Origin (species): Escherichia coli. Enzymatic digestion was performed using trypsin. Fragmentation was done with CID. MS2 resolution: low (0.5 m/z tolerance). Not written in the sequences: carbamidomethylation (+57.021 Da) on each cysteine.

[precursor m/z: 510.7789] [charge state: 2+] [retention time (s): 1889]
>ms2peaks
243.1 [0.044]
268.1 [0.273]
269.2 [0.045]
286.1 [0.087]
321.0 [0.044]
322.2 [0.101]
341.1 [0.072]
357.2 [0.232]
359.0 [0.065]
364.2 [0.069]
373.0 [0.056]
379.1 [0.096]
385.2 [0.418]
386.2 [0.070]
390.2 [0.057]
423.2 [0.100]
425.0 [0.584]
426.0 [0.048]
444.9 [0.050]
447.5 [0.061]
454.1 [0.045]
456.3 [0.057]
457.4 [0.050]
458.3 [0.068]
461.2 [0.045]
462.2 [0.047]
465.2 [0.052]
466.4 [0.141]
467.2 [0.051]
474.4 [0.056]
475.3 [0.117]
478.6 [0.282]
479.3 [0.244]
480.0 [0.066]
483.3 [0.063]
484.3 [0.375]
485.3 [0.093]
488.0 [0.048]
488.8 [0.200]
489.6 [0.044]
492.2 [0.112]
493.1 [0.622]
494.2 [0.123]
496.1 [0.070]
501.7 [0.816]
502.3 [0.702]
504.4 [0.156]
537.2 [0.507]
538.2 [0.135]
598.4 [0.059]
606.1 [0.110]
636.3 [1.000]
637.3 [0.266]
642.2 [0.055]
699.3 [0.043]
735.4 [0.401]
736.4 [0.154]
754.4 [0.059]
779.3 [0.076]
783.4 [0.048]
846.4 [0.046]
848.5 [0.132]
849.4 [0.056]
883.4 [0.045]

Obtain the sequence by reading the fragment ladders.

With a charge of 2+, the precursor at m/z 510.7789 amounts to 1019.543 Da as a neutral molecule.

y ions in order from the C-terminus, measured from water plus a proton (19.018):
y2 322.2: +303.2 = tentatively F + R, or M(+15.99) + R, order unknown
y3 423.2: +101.0 = T
y4 537.2: +114.0 = N
y5 636.3: +99.1 = V
y6 735.4: +99.1 = V
y7 848.5: +113.1 = L/I
Delta mass, final y ion to intact peptide (MH+): 172.1 = tentatively A + T, or D + G, order unknown

Beginning at a proton (1.007), read the b ions from the N-terminus:
b(n) 286.1: +285.1 = tentatively E + R, or V + W, order unknown
b(n) 385.2: +99.1 = V
b(n) 484.3: +99.1 = V
b(n) 598.4: +114.1 = N
b(n) 699.3: +100.9 = T
b(n) 846.4: +147.1 = maybe F, or M(+15.99)
The last b ion falls 156.1 short of MH+ minus water, which corresponds to R

Reading, N- to C-terminus: {172.1}LVVNT{147.1}R (unresolved stretches are given as masses). I and L are not distinguished.

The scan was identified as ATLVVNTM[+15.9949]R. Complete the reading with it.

- AT: calculated 172.085, observed 172.1
- M[+15.9949]: calculated 147.035, observed 147.1
The peptide's calculated mass is 1019.543 Da.

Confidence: almost certain, 99%
Marked peaks: 268.1 b(3)-H2O | 286.1 b(3) | 322.2 y(2) | 385.2 b(4) | 386.2 b(4) isotope | 423.2 y(3) | 425.0 y(7) 2+ | 456.3 a(5) | 466.4 b(5)-H2O or y(8)-H2O 2+ | 475.3 y(8) 2+ | 484.3 b(5) | 485.3 b(5) isotope | 501.7 p-H2O 2+ | 537.2 y(4) | 538.2 y(4) isotope | 598.4 b(6) | 636.3 y(5) | 637.3 y(5) isotope | 699.3 b(7) | 735.4 y(6) | 736.4 y(6) isotope | 846.4 b(8) | 848.5 y(7) | 849.4 y(7) isotope